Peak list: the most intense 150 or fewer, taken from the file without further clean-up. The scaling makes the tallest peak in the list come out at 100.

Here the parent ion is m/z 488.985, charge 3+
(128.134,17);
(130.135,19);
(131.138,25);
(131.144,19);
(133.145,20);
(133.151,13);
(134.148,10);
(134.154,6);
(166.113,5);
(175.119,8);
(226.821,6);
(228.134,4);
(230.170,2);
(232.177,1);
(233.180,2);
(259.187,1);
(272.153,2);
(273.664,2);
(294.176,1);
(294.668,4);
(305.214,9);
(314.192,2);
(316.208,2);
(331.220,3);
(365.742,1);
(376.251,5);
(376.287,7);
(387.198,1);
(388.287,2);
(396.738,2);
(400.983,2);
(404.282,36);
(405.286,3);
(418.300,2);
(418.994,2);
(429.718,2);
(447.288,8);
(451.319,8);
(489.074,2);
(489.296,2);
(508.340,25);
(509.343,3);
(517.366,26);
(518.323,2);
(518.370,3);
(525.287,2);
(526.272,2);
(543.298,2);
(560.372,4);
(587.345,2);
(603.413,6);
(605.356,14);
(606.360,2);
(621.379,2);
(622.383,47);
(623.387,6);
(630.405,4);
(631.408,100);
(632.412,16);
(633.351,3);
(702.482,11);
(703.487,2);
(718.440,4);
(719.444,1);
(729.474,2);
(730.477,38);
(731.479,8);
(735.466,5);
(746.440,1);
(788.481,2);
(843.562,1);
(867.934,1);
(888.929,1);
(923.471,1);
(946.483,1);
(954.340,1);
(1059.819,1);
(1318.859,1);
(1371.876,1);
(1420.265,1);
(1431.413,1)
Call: (tmtpro)-VINVINGK(tmtpro)
Reliability: almost certain
PTMs: a TMTpro tag on the N-terminus and a TMTpro tag on K8
Chemical formula: C54[13C]14H119N13[15N]4O17
Explained intensity: 83%
Observed mass: 1463.933 Da
Matched peaks:
ion	m/z
b3	631.41
y3	622.38
b4	730.48
b1	404.28
b2	517.37
reporter ion	131.14
y2	508.34
reporter ion	133.15
reporter ion	130.14
reporter ion	131.14
reporter ion	128.13
b3 M+1	632.41
y3-NH3	605.36
reporter ion	133.15
a4	702.48
reporter ion	134.15
whole tag	305.21
b4 M+1	731.48
y1	451.32
a1	376.29
a3	603.41
y3 M+1	623.39
reporter ion	134.15
y4	735.47
IN internal	228.13
y4-NH3	718.44
b2 M+1	518.37
b1 M+1	405.29
y2 M+1	509.34
y3-NH3 M+1	606.36
a4 M+1	703.49
b5	843.56
y4-NH3 M+1	719.44

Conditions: The sample was digested using trypsin. Run on Orbitrap Fusion Lumos.